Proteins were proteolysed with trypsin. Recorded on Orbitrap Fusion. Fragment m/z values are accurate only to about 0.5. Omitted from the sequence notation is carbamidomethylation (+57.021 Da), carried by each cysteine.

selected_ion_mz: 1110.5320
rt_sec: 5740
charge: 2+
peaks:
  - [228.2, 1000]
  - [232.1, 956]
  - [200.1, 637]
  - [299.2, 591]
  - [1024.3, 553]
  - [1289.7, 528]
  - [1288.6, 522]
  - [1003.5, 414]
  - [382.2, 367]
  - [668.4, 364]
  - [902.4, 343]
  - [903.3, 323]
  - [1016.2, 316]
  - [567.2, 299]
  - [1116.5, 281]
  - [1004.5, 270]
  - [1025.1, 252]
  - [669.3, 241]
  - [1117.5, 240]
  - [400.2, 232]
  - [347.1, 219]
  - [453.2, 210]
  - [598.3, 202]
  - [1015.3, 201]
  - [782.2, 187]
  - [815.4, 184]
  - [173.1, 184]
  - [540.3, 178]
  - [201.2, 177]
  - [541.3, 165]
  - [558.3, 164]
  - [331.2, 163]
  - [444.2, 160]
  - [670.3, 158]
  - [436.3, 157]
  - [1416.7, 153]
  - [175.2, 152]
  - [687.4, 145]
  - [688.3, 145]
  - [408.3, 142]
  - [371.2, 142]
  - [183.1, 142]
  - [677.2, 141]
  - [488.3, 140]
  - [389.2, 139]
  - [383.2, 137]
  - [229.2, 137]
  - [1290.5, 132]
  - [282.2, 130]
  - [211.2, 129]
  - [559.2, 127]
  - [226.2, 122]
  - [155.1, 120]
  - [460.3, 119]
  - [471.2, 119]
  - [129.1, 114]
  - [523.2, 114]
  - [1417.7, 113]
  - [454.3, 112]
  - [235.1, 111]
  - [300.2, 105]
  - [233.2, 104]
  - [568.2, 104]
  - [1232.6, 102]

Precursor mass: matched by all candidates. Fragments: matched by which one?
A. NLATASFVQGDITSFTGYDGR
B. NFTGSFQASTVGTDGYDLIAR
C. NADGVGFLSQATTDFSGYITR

The peptide is NLATASFVQGDITSFTGYDGR (A). b and y ions that find a matching peak: 17 for A, 3 for B and 2 for C.

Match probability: 0.99
Interpreted peaks: 175.2 y1+ | 232.1 y2+ | 347.1 y3+ | 567.2 y5+ | 668.4 y6+ | 815.4 y7+ | 902.4 y8+ | 1003.5 y9+ | 1116.5 y10+ | 1288.6 y12+ | 1416.7 y13+ | 228.2 b2+ | 299.2 b3+ | 400.2 b4+ | 471.2 b5+ | 558.3 b6+ | 211.2 b2-NH3+ | 282.2 b3-NH3+ | 382.2 b4-H2O+ | 453.2 b5-H2O+ | 540.3 b6-H2O+ | 687.4 b7-H2O+ | 200.1 a2+ | 568.2 y5+ 13C | 1004.5 y9+ 13C | 1117.5 y10+ 13C | 1289.7 y12+ 13C | 1417.7 y13+ 13C